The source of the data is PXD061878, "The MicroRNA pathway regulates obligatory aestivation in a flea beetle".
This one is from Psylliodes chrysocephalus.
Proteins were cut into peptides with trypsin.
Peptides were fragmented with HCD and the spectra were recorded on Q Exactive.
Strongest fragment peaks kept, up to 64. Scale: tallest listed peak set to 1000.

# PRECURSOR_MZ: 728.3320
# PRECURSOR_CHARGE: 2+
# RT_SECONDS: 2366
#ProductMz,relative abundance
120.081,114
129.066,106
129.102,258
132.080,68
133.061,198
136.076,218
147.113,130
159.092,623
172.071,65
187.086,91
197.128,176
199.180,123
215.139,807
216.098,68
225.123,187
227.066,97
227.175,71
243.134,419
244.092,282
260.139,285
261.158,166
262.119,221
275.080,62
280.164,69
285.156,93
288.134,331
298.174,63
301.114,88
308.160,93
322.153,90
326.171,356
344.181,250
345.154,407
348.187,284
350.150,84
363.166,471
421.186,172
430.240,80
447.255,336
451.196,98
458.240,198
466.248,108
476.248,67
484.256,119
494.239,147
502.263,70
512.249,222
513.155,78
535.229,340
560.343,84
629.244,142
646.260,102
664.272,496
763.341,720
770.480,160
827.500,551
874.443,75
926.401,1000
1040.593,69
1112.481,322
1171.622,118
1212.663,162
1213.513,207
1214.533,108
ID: ELTWYVENC[Carbamidomethyl]NK
Chance of being right: 0.99
Could also be: nothing close
Modified residues: carbamidomethylation on C9 | Elemental formula: C64H94N16O21S | Precursor mass error: -0.4 ppm | Taxon: Psylliodes chrysocephalus | Neutral mass: 1454.649 Da | Order not fixed by the main ion series: E1-L2
Fragment matches:
129.102,y1-H2O
136.076,immonium Y
147.113,y1
159.092,immonium W
215.139,a2
225.123,b2-H2O
243.134,b2
260.139,internal-TW-CO
261.158,y2
275.080,internal-NC[Carbamidomethyl]
288.134,internal-TW
322.153,internal-WY-CO
326.171,b3-H2O
344.181,b3
350.150,internal-WY
421.186,y3
451.196,internal-TWY
512.249,b4-H2O
535.229,y4
646.260,y5-H2O
664.272,y5
763.341,y6
926.401,y7
1112.481,y8
Looks chimeric with: DQGDNVGPLIVSNK [z=2] - b2 244.092, b3 301.114, y3 348.187, y4 447.255, y5 560.343, y7 770.480, y8 827.500, y12 1212.663